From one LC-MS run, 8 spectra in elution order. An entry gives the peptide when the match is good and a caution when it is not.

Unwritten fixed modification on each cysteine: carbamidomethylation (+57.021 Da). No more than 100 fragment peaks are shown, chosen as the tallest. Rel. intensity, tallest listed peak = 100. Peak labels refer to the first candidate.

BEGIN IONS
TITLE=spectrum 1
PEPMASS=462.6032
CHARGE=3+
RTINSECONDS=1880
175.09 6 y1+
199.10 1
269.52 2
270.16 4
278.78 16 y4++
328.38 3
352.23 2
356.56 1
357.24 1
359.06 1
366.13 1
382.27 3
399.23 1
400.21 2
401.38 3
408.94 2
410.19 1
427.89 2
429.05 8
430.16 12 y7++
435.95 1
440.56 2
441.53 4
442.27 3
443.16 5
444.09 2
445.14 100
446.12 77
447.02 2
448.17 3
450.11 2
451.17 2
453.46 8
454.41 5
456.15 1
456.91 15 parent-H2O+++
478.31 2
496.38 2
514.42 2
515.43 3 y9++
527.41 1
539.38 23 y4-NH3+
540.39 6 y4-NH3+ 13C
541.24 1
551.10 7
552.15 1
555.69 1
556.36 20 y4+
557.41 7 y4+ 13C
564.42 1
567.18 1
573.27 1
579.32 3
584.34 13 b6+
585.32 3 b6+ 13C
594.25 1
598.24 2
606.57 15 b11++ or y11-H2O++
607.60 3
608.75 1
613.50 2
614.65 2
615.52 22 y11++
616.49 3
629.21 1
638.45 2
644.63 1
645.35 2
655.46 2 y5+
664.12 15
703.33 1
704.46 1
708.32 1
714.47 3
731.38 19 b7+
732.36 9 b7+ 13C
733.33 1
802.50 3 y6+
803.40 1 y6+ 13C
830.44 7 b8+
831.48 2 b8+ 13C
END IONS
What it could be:
1) REALGGFVPQRR	confident, 99%
Precursor error: +13.7 ppm
Intensity explained: 39%
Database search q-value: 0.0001
Observed mass: 1384.788 Da

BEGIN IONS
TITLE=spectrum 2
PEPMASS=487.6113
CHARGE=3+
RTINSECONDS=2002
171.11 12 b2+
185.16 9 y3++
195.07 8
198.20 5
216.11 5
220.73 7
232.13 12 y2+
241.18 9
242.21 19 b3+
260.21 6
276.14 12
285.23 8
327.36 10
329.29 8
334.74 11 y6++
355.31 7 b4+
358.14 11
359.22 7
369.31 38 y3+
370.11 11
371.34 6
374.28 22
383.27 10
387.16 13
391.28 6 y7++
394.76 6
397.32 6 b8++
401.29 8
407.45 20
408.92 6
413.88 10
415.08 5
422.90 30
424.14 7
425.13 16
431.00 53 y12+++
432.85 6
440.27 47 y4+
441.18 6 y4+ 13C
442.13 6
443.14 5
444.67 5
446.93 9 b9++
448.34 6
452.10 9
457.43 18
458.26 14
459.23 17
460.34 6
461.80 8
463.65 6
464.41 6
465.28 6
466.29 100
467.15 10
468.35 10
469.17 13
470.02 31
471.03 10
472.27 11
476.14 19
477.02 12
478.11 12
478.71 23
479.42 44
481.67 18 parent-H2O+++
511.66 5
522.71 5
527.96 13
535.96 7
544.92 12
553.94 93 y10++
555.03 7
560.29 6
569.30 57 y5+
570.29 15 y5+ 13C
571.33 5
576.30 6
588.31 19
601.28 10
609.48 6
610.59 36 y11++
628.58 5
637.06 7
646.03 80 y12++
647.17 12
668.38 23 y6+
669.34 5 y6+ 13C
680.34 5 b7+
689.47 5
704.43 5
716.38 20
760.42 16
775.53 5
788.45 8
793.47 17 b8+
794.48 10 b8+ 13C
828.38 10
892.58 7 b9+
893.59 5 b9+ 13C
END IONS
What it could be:
1) GLALHSTLVEAHGR	confident, 99%
Precursor error: +15.4 ppm
Intensity explained: 41%
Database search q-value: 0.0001
Observed mass: 1459.812 Da

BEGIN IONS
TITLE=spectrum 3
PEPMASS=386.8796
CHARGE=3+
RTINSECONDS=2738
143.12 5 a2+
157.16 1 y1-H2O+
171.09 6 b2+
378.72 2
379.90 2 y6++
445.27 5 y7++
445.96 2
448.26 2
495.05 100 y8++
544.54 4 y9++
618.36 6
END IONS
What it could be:
1) AVVMHADFLR	fairly confident, 90%
Precursor error: +13.3 ppm
Intensity explained: 91%
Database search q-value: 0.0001
Observed mass: 1157.617 Da

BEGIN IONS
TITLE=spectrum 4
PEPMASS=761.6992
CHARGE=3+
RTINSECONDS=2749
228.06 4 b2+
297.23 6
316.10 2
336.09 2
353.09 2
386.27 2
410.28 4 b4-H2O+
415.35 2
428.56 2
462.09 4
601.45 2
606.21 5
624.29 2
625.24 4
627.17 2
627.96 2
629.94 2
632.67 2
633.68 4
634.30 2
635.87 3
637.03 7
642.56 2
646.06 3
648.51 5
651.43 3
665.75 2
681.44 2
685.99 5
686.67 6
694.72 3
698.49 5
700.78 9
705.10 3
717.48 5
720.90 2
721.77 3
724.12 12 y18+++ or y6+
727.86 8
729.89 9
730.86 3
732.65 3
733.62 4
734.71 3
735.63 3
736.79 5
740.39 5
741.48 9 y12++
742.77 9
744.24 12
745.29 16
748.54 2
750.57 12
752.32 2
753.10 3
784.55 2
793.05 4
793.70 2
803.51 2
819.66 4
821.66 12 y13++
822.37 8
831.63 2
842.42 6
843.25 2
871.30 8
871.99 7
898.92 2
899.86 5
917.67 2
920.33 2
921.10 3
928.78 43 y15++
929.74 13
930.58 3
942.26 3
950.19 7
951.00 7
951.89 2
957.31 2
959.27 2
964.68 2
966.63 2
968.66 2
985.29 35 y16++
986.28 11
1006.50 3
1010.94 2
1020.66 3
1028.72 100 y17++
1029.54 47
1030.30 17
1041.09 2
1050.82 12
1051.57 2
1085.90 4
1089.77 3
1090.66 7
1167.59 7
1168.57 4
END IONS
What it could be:
1) NISIDVCSECHPFYTGKQK	tentative, 40%
2) NLSIDVCSECHPFYTGKQK	doubtful, 35%
3) NISLDVCSECHPFYTGKQK	doubtful, 10%
4) NLSLDVCSECHPFYTGKQK	doubtful, 10%
I/L variants: identical fragment masses.
Observed mass: 2282.076 Da

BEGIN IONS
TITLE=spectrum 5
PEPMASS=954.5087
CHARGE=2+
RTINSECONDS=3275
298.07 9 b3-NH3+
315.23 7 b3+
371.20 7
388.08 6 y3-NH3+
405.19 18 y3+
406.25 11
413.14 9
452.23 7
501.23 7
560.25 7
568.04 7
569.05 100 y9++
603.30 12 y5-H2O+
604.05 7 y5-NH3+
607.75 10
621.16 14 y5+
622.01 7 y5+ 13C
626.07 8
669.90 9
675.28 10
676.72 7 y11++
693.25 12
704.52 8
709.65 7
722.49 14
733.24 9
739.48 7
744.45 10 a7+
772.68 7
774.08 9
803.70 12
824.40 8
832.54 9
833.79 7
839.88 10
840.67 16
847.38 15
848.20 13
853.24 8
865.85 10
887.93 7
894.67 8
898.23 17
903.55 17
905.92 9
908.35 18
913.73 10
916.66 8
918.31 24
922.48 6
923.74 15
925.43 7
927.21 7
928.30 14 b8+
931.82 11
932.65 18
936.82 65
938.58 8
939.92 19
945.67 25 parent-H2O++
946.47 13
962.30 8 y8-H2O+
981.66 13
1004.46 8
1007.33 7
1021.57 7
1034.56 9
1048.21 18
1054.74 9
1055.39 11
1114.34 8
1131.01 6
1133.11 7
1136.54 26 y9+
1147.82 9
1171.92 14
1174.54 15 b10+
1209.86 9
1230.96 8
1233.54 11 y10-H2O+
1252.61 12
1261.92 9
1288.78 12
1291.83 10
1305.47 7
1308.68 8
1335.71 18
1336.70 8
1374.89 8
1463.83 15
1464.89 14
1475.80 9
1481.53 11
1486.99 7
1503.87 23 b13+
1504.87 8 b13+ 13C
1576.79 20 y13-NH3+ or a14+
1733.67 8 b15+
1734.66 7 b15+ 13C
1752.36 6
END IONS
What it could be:
1) NSIIQTDRFVLSETER	confident, 99%
Precursor error: +14.7 ppm
Intensity explained: 30%
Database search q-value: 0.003
Observed mass: 1907.003 Da

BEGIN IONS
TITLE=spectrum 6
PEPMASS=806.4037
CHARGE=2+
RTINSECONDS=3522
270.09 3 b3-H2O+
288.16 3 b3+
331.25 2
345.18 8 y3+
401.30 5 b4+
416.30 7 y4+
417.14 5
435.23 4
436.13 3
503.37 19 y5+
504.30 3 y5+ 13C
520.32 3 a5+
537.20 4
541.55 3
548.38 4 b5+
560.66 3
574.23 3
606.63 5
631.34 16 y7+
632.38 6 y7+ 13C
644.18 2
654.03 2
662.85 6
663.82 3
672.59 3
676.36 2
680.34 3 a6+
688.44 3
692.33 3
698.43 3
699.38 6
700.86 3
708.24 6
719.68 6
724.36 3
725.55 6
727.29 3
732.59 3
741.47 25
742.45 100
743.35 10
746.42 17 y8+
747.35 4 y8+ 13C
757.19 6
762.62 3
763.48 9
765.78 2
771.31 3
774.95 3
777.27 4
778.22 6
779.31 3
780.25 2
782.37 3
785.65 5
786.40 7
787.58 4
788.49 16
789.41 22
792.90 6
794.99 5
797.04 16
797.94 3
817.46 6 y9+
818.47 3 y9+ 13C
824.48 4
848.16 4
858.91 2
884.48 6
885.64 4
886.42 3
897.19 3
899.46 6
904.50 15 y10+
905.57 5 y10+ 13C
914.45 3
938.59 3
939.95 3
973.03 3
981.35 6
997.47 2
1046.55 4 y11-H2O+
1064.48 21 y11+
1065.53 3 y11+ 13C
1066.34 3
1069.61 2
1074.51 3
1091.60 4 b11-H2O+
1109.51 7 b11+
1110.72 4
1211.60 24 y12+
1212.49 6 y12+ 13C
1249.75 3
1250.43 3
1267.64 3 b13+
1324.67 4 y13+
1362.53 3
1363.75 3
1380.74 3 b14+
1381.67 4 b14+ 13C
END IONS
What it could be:
1) SSIIFCSADGASALGR	confident, 99%
Precursor error: +12.8 ppm
Intensity explained: 33%
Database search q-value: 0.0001
Observed mass: 1610.793 Da

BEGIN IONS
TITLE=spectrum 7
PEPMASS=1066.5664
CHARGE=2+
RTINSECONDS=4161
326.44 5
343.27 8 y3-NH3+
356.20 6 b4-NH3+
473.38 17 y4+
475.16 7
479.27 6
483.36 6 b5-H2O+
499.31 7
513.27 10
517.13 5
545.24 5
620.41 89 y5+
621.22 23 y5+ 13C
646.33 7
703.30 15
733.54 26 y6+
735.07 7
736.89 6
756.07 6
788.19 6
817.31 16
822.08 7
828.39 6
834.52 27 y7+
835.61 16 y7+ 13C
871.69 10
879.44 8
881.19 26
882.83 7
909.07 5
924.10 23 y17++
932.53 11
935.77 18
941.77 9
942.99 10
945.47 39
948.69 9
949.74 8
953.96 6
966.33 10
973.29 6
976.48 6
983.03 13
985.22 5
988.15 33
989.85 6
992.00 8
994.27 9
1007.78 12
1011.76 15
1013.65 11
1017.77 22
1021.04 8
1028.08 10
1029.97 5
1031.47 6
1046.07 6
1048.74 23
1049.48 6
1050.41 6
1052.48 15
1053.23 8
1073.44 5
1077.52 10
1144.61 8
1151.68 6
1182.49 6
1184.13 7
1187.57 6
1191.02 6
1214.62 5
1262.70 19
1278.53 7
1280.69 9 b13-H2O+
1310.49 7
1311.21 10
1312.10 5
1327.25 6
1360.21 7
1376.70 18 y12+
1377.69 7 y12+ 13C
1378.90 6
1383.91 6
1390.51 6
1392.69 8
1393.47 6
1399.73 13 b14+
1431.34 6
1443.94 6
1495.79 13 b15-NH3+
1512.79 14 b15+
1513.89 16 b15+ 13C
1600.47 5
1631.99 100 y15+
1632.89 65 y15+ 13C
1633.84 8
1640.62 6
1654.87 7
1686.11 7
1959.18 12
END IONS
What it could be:
1) AITSQPSADGQELTIFIQGR	fairly confident, 90%
Precursor error: +12.8 ppm
Intensity explained: 40%
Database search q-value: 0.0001
Observed mass: 2131.118 Da

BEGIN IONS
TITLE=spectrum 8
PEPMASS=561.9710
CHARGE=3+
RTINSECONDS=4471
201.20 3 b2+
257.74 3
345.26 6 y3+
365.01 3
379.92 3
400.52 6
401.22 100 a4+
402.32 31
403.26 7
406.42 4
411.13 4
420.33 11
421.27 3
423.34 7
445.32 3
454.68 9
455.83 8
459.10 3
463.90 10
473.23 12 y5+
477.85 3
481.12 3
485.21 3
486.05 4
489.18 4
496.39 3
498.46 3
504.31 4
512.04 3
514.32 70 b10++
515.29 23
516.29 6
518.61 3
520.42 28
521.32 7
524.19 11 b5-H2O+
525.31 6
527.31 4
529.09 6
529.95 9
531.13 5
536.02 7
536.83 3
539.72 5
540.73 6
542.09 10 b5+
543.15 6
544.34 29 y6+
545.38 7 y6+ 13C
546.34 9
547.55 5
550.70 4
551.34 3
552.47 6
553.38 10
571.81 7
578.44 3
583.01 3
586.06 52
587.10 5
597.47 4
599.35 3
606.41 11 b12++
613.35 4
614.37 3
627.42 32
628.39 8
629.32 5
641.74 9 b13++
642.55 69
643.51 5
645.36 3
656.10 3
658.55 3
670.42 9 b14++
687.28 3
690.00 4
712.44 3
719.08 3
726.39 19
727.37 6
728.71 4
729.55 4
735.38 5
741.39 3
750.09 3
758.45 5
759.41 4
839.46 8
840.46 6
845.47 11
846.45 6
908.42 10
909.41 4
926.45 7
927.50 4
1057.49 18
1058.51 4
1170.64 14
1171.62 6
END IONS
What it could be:
1) EADILPMADALAAGGLR	confident, 99%
Precursor error: +14.8 ppm
Intensity explained: 29%
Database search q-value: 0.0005
Observed mass: 1682.891 Da

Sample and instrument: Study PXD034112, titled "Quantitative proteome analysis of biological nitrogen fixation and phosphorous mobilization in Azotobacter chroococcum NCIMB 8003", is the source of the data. Label-free quantitative proteomics of the free-living diazotroph Azotobacter chroococcum grown under nitrogen-fixing (diazotrophic) and/or phosphorus-mobilizing conditions. Cells were sampled at matched growth and consumption rates to compare proteome changes between conditions. The dataset was later reanalysed to test how statistical methods affect functional enrichment. The sample: organism: Azotobacter chroococcum; strain: NCIMB 8003; material: cells. The peptides come from proteins digested with trypsin. The peptide ions were fragmented by CID; the mass spectrometer was Orbitrap Fusion. MS2 resolution: low (0.5 m/z tolerance).